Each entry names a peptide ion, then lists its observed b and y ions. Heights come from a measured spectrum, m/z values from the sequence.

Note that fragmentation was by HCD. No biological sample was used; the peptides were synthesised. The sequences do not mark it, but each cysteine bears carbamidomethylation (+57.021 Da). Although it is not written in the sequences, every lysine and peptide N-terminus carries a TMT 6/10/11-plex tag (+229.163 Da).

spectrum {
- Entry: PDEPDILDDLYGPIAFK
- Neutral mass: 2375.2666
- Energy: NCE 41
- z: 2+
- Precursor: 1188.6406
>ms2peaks
- (327.22 1) b1
- (376.28 38) y1
- (442.25 100) b2
- (523.34 27) y2
- (571.29 38) b3
- (594.38 28) y3
- (668.35 2) b4
- (707.47 2) y4
- (783.37 52) b5
- (804.52 12) y5
- (861.54 14) y6
- (896.46 14) b6
- (1009.54 4) b7
- (1024.60 4) y7
- (1124.57 7) b8
- (1137.69 3) y8
- (1239.59 16) b9
- (1252.71 1) y9
- (1352.68 4) b10
- (1515.74 1) b11
- (1572.76 1) b12
}

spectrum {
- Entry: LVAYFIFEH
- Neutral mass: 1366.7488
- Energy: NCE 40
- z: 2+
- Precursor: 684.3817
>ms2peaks
- (156.08 100) y1
- (285.12 11) y2
- (343.25 30) b1
- (432.19 7) y3
- (442.32 31) b2
- (513.36 61) b3
- (545.27 1) y4
- (676.42 85) b4
- (823.49 63) b5
- (936.58 15) b6
- (1083.64 2) b7
- (1212.69 1) b8
}

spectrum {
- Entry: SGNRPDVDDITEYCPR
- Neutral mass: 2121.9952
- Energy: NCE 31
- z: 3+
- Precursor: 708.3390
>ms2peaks
- (175.12 9) y1
- (272.17 46) y2
- (322.69 14) b4++
- (428.73 78) b6++
- (478.26 7) b7++
- (488.27 2) b3
- (535.78 58) b8++
- (593.29 100) b9++
- (595.27 23) y4
- (649.83 7) b10++
- (700.35 9) b11++
- (724.31 7) y5
- (764.88 44) b12++
- (825.36 14) y6
- (846.41 15) b13++
- (926.42 13) b14++
- (938.44 37) y7
- (1053.47 34) y8
- (1168.49 17) y9
- (1267.56 21) y10
- (1479.64 7) y12
}

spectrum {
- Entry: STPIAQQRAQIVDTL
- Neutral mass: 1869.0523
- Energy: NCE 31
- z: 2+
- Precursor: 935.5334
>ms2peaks
- (233.15 2) y2
- (317.20 12) b1
- (418.25 25) b2
- (556.32 5) b8++
- (591.84 2) b9++
- (628.39 8) b4
- (655.87 10) b10++
- (699.42 5) b5
- (712.41 13) b11++
- (761.95 20) b12++
- (819.46 100) b13++
- (827.48 5) b6
- (869.99 13) b14++
- (915.53 2) y8
- (955.54 2) b7
- (1043.58 2) y9
- (1171.64 2) y10
- (1242.68 4) y11
- (1452.82 12) y13
- (1553.86 3) y14
}

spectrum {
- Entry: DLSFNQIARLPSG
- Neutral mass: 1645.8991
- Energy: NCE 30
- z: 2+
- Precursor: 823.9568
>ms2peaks
- (260.12 25) y3
- (345.20 50) b1
- (458.28 25) b2
- (637.86 100) b9++
- (694.40 75) b10++
- (1302.72 25) y12
}

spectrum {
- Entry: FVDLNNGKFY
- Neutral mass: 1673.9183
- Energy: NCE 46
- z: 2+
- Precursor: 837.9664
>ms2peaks
- (329.15 1) y2
- (377.24 62) b1
- (476.31 20) b2
- (591.33 100) b3
- (686.41 4) y3
- (704.42 9) b4
- (743.43 7) y4
- (818.46 10) b5
- (857.47 4) y5
- (932.50 5) b6
- (971.51 3) y6
- (989.53 5) b7
- (1084.60 2) y7
}

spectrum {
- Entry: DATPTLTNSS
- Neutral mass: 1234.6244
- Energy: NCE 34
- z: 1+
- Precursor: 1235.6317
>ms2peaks
- (307.12 1) y3
- (345.20 40) b1
- (408.17 2) y4
- (416.23 51) b2
- (517.28 100) b3
- (521.26 1) y5
- (614.33 5) b4
- (715.38 35) b5
- (719.36 11) y7
- (820.40 1) y8
- (828.47 22) b6
- (929.51 9) b7
- (1043.56 8) b8
- (1130.59 3) b9
}

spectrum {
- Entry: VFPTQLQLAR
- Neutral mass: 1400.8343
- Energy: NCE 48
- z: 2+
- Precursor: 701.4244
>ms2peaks
- (175.12 66) y1
- (246.16 11) y2
- (329.24 100) b1
- (359.24 7) y3
- (476.31 91) b2
- (487.30 5) y4
- (573.36 3) b3
- (600.38 5) y5
- (674.41 13) b4
- (728.44 3) y6
- (802.47 11) b5
- (829.49 3) y7
- (915.55 2) b6
- (926.54 5) y8
- (1073.61 2) y9
}

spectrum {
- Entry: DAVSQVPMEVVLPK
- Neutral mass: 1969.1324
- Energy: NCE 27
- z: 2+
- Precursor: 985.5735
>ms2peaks
- (345.20 7) b1
- (376.28 6) y1
- (416.23 7) b2
- (473.33 100) y2
- (515.30 20) b3
- (586.41 21) y3
- (602.33 7) b4
- (685.48 8) y4
- (730.39 22) b5
- (784.55 4) y5
- (829.46 66) b6
- (913.59 1) y6
- (1057.55 1) b8
- (1141.69 25) y8
- (1186.60 3) b9
- (1240.75 3) y9
- (1285.67 2) b10
- (1384.73 4) b11
- (1455.84 2) y11
- (1497.82 7) b12
}